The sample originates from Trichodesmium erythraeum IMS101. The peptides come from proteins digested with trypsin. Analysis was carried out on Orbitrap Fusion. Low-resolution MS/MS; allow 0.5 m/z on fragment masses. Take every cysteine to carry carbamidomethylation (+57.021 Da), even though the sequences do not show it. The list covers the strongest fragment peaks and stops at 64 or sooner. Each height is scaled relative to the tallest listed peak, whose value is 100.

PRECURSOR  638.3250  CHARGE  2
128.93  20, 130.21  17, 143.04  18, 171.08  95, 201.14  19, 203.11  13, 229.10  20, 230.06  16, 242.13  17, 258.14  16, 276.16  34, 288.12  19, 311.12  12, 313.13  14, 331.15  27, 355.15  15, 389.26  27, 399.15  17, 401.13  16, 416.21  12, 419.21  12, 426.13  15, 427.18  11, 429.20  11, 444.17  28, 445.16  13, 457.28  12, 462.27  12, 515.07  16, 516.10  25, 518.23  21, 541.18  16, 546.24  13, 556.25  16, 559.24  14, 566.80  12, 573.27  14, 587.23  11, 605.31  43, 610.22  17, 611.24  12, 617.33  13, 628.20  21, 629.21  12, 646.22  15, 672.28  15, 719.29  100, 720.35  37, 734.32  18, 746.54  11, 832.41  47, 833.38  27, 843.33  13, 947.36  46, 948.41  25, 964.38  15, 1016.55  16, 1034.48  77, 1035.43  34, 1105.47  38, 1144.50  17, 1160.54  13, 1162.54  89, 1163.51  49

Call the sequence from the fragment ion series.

At charge 2+, a precursor m/z of 638.3250 gives a neutral mass of 1274.635 Da.

y ladder (C-terminus first), start = water + proton (19.018):
y2 276.16: +257.14 = a gap (could be A + W, or C(+57.02) + P, or E + K/Q, or R + T, in either order)
y3 389.26: +113.10 = L/I
y4 518.23: +128.97 = E
y5 605.31: +87.08 = S
y6 719.29: +113.98 = N
y7 832.41: +113.12 = L/I
y8 947.36: +114.95 = D
y9 1034.48: +87.12 = S
y10 1105.47: +70.99 = A
y11 1162.54: +57.07 = G
MH+ minus the last y ion: 113.10 = L/I

The b ions, taken from the N-terminus, build up from a proton (1.007):
b2 171.08: +170.07 = a gap (could be A + V, or G + L/I, in either order)
b3 242.13: +71.05 = A
b5 444.17: +202.04 = a gap (could be A + M, or D + S, or T + T, in either order)

The steps fix LGASDLNSEL<257.14>, where a mass stands for residues that they leave open. Any L could be I.

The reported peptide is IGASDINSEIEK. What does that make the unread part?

257.14 = EK (calculated 257.138)
The peptide's calculated mass is 1274.635 Da.

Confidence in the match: almost certain
Interpreted peaks: a2 at 143.04; b2 at 171.08; b3 at 242.13; y2-H2O at 258.14; y2 at 276.16; b4-H2O at 311.12; y3 at 389.26; a5 at 416.21; b5-H2O at 426.13; b5 at 444.17; y4 at 518.23; y5-H2O at 587.23; y5 at 605.31; y6 at 719.29; y6 13C at 720.35; y7 at 832.41; y7 13C at 833.38; y8 at 947.36; y8 13C at 948.41; y9 at 1034.48; y9 13C at 1035.43; y10 at 1105.47; y11-H2O at 1144.50; y11 at 1162.54; y11 13C at 1163.51